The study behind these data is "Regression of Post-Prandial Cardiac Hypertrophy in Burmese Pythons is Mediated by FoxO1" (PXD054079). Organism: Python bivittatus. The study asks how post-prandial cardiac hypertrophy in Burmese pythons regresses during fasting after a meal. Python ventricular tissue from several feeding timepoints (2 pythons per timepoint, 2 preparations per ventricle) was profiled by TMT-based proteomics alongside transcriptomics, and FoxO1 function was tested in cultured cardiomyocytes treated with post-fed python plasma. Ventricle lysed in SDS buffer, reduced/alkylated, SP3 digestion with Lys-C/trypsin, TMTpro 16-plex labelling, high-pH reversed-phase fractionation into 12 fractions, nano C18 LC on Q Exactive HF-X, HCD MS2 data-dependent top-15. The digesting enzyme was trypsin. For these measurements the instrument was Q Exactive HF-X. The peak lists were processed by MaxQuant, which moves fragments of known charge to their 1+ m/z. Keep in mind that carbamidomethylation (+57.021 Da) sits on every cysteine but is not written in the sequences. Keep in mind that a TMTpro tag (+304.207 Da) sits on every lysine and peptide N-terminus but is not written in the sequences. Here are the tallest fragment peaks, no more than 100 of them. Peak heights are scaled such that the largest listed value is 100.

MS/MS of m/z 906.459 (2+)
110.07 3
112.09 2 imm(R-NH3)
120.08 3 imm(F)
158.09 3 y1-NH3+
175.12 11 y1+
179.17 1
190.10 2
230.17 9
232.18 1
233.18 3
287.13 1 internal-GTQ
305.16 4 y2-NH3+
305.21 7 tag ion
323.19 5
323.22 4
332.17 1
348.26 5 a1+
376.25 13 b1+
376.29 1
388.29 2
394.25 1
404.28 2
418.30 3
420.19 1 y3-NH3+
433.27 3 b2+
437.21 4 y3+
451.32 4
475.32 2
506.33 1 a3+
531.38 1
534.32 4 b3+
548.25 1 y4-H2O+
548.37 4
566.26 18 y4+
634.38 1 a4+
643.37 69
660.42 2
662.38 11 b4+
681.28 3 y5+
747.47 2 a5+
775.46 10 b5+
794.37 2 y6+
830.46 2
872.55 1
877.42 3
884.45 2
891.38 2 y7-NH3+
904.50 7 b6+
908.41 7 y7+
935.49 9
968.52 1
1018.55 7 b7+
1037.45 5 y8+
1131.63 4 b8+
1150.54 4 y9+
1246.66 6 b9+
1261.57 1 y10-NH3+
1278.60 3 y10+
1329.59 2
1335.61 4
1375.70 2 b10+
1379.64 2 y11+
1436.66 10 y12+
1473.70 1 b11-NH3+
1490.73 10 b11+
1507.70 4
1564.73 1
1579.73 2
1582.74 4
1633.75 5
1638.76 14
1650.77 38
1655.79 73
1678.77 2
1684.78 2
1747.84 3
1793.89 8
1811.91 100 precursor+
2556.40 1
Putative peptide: AGTQIENIDEDFR
Confidence in the match: medium, 70%
Other possibilities: AGTQIENIEDDFR [very low, 5%]; none of these [very low, 25%]
Neutral mass: 1810.903 Da